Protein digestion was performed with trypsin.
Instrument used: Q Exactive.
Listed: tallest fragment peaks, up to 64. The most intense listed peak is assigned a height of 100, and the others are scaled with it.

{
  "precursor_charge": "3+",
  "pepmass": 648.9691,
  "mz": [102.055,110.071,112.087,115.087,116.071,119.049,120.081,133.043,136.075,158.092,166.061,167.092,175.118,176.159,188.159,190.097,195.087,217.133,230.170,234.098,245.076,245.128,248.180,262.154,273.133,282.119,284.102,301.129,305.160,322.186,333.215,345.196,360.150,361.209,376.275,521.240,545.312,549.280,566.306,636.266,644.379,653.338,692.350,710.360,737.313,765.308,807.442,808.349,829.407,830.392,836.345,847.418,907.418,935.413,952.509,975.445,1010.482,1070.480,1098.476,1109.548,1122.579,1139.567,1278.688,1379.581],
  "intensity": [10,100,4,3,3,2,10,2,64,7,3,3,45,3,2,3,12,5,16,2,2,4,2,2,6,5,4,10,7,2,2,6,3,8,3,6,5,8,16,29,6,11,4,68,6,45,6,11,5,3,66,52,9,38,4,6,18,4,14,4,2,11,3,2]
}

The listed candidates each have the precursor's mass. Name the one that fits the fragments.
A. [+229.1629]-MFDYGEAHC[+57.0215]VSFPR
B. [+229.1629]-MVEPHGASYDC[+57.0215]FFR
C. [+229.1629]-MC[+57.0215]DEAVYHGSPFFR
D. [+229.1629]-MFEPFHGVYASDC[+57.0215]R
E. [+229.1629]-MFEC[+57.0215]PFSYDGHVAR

C. Totals of matched b and y ions: 2 for A, 3 for B, 16 for C, 2 for D and 2 for E.

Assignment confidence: confident
Ion assignments: 102.055 imm. E, 110.071 imm. H, 112.087 imm. R-NH3, 120.081 imm. F, 133.043 imm. C(cam), 136.075 imm. Y, 158.092 y1-NH3, 167.092 internal-HG-CO, 175.118 y1, 195.087 internal-HG, 217.133 internal-PF-CO, 230.170 intact tag, 245.076 internal-DE, 245.128 internal-PF, 273.133 internal-YH-CO, 282.119 internal-HGS, 301.129 internal-YH, 305.160 y2-NH3, 322.186 y2, 333.215 a1, 361.209 b1, 521.240 b2, 549.280 y4-NH3, 566.306 y4, 636.266 b3, 653.338 y5, 692.350 y6-H2O, 710.360 y6, 737.313 a4, 765.308 b4, 808.349 a5, 829.407 y7-H2O, 830.392 y7-NH3, 836.345 b5, 847.418 y7, 907.418 a6, 935.413 b6, 1010.482 y8, 1070.480 a7, 1098.476 b7, 1109.548 y9, 1379.581 b10